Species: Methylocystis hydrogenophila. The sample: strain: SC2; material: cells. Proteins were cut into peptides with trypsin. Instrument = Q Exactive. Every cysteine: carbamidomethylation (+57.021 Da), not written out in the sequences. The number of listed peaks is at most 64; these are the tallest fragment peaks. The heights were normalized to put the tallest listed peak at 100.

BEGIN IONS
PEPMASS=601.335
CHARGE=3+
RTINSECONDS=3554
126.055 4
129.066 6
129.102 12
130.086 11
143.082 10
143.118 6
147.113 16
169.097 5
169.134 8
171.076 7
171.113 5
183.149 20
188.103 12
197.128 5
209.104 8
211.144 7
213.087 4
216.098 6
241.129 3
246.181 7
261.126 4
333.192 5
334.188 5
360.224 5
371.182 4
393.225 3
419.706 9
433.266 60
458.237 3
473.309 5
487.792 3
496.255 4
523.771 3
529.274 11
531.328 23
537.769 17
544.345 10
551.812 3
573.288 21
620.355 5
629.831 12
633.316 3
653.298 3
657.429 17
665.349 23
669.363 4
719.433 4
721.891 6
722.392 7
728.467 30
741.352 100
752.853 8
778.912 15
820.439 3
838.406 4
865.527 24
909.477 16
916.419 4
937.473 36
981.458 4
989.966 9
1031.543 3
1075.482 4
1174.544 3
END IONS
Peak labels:
mz,ion
129.102,y1-H2O+
130.086,y1-NH3+
147.113,y1+
169.097,internal-AP
169.134,internal-PV-CO
197.128,internal-PV
209.104,internal-HA
213.087,internal-PD
241.129,b2-NH3+
246.181,y2+
334.188,internal-PVH
360.224,y3+
371.182,b7++
393.225,internal-HALA
419.706,b8++
433.266,y8++
458.237,b4+
473.309,y4+
529.274,b5+
531.328,y10++
537.769,b10++
544.345,y5+
573.288,b11++
629.831,b12++
657.429,y6+
665.349,b13++
721.891,b14++
722.392,b14++ isotope
728.467,y7+
741.352,b7+
778.912,b15++
838.406,b8+
865.527,y8+
909.477,a9+
937.473,b9+
Sequences that fit:
  TRAQ[Deamidated]APDPVHALALNVK	confident, 98%
Mods: deamidation on Q4 | Formula: C79H132N24O24 | Theoretical neutral mass: 1800.9846 Da | Intensity explained: 77% | Bond coverage: 12 of 16 | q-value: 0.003 | Neutral mass: 1800.983 Da